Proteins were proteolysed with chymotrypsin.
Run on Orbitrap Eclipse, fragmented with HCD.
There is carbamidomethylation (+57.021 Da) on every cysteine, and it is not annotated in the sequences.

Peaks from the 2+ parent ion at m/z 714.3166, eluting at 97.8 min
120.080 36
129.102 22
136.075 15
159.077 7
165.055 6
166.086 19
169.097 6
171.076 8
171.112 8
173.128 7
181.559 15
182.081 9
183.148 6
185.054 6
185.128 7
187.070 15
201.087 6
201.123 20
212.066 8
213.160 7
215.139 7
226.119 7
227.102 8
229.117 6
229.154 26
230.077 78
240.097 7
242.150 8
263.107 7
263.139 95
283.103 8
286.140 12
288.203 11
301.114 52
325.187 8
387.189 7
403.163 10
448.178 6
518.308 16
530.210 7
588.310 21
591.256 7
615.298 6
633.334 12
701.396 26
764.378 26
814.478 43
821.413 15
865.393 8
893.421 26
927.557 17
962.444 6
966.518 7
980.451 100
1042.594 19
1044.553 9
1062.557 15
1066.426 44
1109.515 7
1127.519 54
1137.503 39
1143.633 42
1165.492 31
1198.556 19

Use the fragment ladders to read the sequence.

The neutral mass of the precursor (m/z 714.3166, 2+) is 1426.619 Da.

y ions read from the C-terminal end; the starting point is water plus a proton (19.018):
y1 166.086: +147.068 = F
y2 263.139: +97.053 = P
y4 518.308: +255.169 = possibly R + V (order not shown)
y5 633.334: +115.026 = D
y6 764.378: +131.044 = M
y7 893.421: +129.043 = E
y8 980.451: +87.030 = S
y9 1127.519: +147.068 = F
y10 1198.556: +71.037 = A
Beyond the last y ion, up to the whole peptide (MH+): 229.07 = possibly D + N (order not shown)

b fragments, read from the N-terminus, starting with one proton (1.007):
b2 230.077: +229.070 = possibly D + N (order not shown)
b3 301.114: +71.037 = A
b4 448.178: +147.064 = F
b 1066.426: +618.248 = a gap, not read here
b 1165.492: +99.066 = V
Subtracting water and the last b ion from MH+: 244.12 = possibly F + P, or L/I + M (order not shown)

Between the cleavages of b 1066.426 and y 518.308, by the precursor mass: 156.10 = R

Combined: <gap 229.070>AFSEMDRVPF. These steps give only the mass of each gap.

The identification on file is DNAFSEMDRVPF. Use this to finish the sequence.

229.070 = DN (calculated 229.070)
Calculated mass 1426.619 Da; observed 1426.619 Da.

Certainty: 0.99
Peak assignments:
120.080,immonium F
166.086,y1
212.066,b2-H2O
230.077,b2
263.139,y2
283.103,b3-H2O
301.114,b3
448.178,b4
518.308,y4
633.334,y5
764.378,y6
893.421,y7
962.444,y8-H2O
980.451,y8
1066.426,b9
1109.515,y9-H2O
1127.519,y9
1137.503,a10
1165.492,b10
1198.556,y10